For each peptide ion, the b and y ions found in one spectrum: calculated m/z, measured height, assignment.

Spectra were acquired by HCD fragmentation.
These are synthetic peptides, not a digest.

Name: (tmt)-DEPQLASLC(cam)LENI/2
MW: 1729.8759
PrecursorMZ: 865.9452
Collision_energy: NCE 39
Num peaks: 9
132.102 4 y1
345.197 27 b1
474.240 51 b2
571.292 10 b3
699.351 100 b4
812.435 57 b5
883.472 48 b6
970.504 36 b7
1083.588 12 b8

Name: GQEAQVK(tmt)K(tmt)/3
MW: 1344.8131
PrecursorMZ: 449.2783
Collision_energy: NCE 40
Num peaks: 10
186.087 100 b2
315.130 17 b3
367.270 93 y2++
376.276 100 y1
416.805 88 y3++
480.834 59 y4++
516.352 89 y5++
580.874 53 y6++
733.534 9 y2
832.602 5 y3

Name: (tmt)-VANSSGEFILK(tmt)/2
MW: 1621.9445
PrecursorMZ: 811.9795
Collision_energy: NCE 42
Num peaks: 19
329.239 100 b1
376.276 100 y1
400.276 55 b2
489.360 59 y2
514.319 40 b3
601.351 23 b4
602.444 21 y3
688.383 14 b5
745.404 17 b6
749.512 16 y4
874.447 58 b7
878.555 3 y5
935.576 8 y6
1021.515 32 b8
1109.640 4 y8
1134.599 13 b9
1223.683 4 y9
1247.683 4 b10
1294.720 7 y10

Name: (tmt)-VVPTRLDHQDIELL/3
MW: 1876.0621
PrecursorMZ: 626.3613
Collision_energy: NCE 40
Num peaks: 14
132.102 11 y1
245.186 10 y2
329.239 20 b1
374.229 5 y3
391.758 5 b5++
428.307 19 b2
505.813 83 b7++
574.343 44 b8++
638.372 12 b9++
695.886 100 b10++
752.428 12 b11++
816.949 13 b12++
1010.620 6 b7
1147.678 1 b8

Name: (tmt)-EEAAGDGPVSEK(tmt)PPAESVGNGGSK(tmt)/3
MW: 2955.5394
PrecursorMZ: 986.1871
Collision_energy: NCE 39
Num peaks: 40
359.213 32 b1
376.276 20 y1
463.308 10 y2
488.255 47 b2
520.329 12 y3
559.292 39 b3
577.351 25 y4
616.328 3 y11++
630.330 32 b4
664.854 32 y12++
687.351 11 b5
691.394 11 y5
748.415 42 y6
802.378 100 b6
814.930 44 b12++
843.483 12 y13++
847.484 12 y7
859.399 23 b7
863.457 6 b13++
908.004 2 y14++
934.516 23 y8
947.502 2 b15++
951.520 8 y15++
956.452 4 b8
1012.023 5 b16++
1049.581 3 y17++
1055.521 13 b9
1063.558 10 y9
1078.092 16 y18++
1105.073 1 b18++
1134.595 8 y10
1135.605 3 y19++
1142.553 6 b10
1164.116 2 y20++
1199.634 1 y21++
1231.648 20 y11
1271.595 12 b11
1299.674 2 y23++
1328.701 57 y12
1628.853 2 b12

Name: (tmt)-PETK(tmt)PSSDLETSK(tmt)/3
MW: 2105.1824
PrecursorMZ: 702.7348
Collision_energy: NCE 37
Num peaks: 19
376.276 43 y1
457.789 29 b4++
463.308 33 y2
506.316 5 b5++
549.832 15 b6++
564.355 55 y3
593.348 9 b7++
596.817 6 y9++
650.861 100 b8++
693.398 57 y4
707.403 19 b9++
771.924 22 b10++
806.482 30 y5
822.448 8 b11++
914.571 9 b4
921.509 11 y6
1008.541 11 y7
1095.573 6 y8
1192.626 22 y9

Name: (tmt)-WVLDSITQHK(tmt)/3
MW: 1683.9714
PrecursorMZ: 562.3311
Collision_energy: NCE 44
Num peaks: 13
257.171 27 y2++
371.724 3 y4++
376.276 85 y1
416.250 40 b1
513.335 53 y2
515.318 60 b2
628.402 25 b3
641.393 9 y3
742.441 16 y4
743.429 100 b4
830.461 41 b5
943.545 4 b6
1044.593 3 b7

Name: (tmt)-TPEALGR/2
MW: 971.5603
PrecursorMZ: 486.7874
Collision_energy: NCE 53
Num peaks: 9
175.119 100 y1
232.140 27 y2
331.218 84 b1
345.224 10 y3
416.262 31 y4
545.304 5 y5
557.313 50 b3
628.350 9 b4
642.357 12 y6

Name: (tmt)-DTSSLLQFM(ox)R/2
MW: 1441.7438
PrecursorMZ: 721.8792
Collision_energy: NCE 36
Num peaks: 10
175.119 47 y1
345.197 27 b1
446.245 12 b2
533.277 17 b3
620.309 41 b4
733.393 98 b5
846.477 100 b6
974.536 69 b7
1121.604 19 b8
1268.639 6 b9

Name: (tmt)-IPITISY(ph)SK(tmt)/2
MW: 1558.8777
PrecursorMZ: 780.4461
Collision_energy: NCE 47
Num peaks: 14
343.254 100 b1
376.276 37 y1
397.188 1 y4++
440.307 10 b2
463.308 35 y2
553.391 9 b3
654.439 9 b4
706.337 11 y3
767.523 1 b5
793.369 25 y4
854.555 1 b6
906.453 7 y5
1007.501 7 y6
1217.638 3 y8

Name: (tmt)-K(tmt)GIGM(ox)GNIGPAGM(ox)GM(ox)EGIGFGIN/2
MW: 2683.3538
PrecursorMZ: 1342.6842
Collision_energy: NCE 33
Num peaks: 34
133.061 16 y1
246.145 14 y2
303.166 10 y3
450.235 15 y4
507.256 27 y5
587.428 100 b1
620.340 13 y6
644.450 26 b2
677.362 17 y7
735.929 22 b11++
757.534 71 b3
764.440 23 b12++
814.555 24 b4
837.957 19 b13++
866.468 15 b14++
939.986 12 b15++
953.440 2 y9
961.591 19 b5
1004.507 16 b16++
1010.461 8 y10
1033.018 28 b17++
1089.560 28 b18++
1118.070 16 b19++
1132.655 61 b7
1191.605 10 b20++
1214.518 4 y12
1220.115 11 b21++
1245.739 70 b8
1276.657 6 b22++
1382.608 4 y14
1439.629 6 y15
1470.850 18 b11
1527.872 7 b12
1674.907 2 b13

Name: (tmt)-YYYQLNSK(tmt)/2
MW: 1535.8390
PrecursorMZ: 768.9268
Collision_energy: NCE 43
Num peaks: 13
376.276 25 y1
393.234 100 b1
463.308 30 y2
556.297 56 b2
577.351 29 y3
690.435 16 y4
719.360 31 b3
818.493 9 y5
847.419 30 b4
960.503 6 b5
981.557 5 y6
1074.546 3 b6
1144.620 4 y7